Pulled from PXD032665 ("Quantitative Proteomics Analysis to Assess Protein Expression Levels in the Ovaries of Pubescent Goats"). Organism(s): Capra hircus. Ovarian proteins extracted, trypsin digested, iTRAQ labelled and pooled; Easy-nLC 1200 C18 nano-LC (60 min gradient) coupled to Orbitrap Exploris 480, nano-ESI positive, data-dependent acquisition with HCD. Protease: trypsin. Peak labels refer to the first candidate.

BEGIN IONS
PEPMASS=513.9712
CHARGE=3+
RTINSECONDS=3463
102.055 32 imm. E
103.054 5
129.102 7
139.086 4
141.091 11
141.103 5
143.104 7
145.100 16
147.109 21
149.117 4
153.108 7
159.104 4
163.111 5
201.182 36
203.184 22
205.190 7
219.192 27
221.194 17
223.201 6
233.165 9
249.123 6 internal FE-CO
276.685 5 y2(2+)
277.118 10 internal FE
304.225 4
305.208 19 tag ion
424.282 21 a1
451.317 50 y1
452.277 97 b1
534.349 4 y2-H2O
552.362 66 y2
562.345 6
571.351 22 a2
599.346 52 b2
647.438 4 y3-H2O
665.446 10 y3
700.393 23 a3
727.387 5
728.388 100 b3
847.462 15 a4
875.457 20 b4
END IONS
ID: [+304.2054]-FFEFLTK[+304.2054] 0.99
Mods: an iTRAQ 8-plex tag on the N-terminus and an iTRAQ 8-plex tag on K7
Chemical formula: C62[13C]14H114N14[15N]2O17
Precursor mass error: -2.6 ppm
Bond coverage: 6 of 6
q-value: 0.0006
Observed mass: 1538.892 Da
Order not shown by the fragments: none